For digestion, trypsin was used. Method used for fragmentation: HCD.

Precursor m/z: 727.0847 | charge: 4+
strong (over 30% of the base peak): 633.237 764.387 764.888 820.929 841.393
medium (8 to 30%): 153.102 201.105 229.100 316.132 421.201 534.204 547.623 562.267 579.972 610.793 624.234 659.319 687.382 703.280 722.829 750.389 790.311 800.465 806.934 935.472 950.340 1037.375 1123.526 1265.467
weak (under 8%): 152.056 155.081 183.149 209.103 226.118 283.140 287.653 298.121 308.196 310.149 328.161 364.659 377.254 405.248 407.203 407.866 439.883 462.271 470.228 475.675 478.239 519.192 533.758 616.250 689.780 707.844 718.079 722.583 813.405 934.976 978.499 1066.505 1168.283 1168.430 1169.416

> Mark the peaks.
328.16 → y3+
616.25 → y5+
703.28 → y6+
790.31 → y7+
950.34 → y8+
475.68 → y8++
1037.38 → y9+
519.19 → y9++
1265.47 → y11+
633.24 → y11++
689.78 → y12++
534.20 → b5+
316.13 → b6++
364.66 → b7++
841.39 → b8+
421.20 → b8++
1066.51 → b10+
533.76 → b10++
1123.53 → b11+
562.27 → b11++
610.79 → b12++
659.32 → b13++
439.88 → b13+++
707.84 → b14++
764.39 → b15++
820.93 → b16++
547.62 → b16+++
579.97 → b17+++
934.98 → b18++
978.50 → b19++
310.15 → y3-H2O+
624.23 → y11-H2O++
722.58 → precursor-H2O++++
722.83 → precursor-NH3++++
155.08 → internal GP
201.11 → internal PM-CO
209.10 → internal HA
226.12 → internal PQ
229.10 → internal PM
283.14 → internal PQG
308.20 → internal PPL
405.25 → internal PPLP
764.89 → b15++ 13C
935.47 → b18++ 13C

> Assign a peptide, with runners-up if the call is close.
DHSHGPPLPQGPPPLLPMSC[+57.0215]SSC[+57.0215]QHAT (0.99)